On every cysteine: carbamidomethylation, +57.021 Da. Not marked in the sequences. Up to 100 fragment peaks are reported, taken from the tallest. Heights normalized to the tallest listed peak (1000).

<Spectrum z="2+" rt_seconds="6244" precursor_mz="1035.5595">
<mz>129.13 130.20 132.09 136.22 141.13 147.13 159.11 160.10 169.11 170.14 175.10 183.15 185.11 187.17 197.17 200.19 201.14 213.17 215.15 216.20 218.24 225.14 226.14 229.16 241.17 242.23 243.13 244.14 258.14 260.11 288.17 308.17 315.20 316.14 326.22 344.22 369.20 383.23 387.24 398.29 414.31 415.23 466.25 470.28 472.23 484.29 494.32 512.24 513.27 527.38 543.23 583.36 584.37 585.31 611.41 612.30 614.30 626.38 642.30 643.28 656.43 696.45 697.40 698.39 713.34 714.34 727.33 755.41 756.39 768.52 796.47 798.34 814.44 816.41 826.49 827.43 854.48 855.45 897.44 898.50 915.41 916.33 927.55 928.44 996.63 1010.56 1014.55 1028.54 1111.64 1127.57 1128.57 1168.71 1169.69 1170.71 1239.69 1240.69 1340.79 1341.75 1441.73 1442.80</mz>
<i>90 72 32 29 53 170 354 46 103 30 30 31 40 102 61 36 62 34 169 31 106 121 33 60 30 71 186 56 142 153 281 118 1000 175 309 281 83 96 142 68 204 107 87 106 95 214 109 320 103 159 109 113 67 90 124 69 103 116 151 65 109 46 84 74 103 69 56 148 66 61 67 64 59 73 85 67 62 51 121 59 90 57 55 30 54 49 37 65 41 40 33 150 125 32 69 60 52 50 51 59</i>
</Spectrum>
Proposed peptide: ELTWVTTAGDVEAAVLVPAK (near certain, 99%)
Protein: Beta sliding clamp (dnaN, A0QND6)
Residues: 188-207
Protein's organism: Mycolicibacterium smegmatis
Assigned peaks: 129.13: y1-H2O, 147.13: y1, 159.11: Imm-W, 200.19: y2-H2O, 201.14: y2-NH3, 215.15: a2, 218.24: y2, 225.14: b2-H2O, 243.13: b2, 315.20: y3, 326.22: b3-H2O, 344.22: b3, 414.31: y4, 512.24: b4-H2O, 513.27: b4-H2O isotope, 527.38: y5, 585.31: y12++, 611.41: b5-H2O or y13-H2O++, 626.38: y6, 697.40: y7, 768.52: y8, 814.44: b7-NH3, 897.44: y9, 898.50: y9 isotope, 996.63: y10, 1111.64: y11, 1168.71: y12, 1169.69: y12 isotope, 1239.69: y13, 1240.69: y13 isotope, 1340.79: y14, 1341.75: y14 isotope, 1441.73: y15

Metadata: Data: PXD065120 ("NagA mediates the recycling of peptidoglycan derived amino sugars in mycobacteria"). Material from Mycolicibacterium smegmatis was analysed. Sample details: material: whole cells; medium: Middlebrook 7H9; time: mid-exponential phase (OD600 0.8); genotype: nagA deletion mutant. The sample was digested using trypsin. Analysis was carried out on Orbitrap Fusion. Fragments were measured at unit resolution, so match them within 0.5 m/z.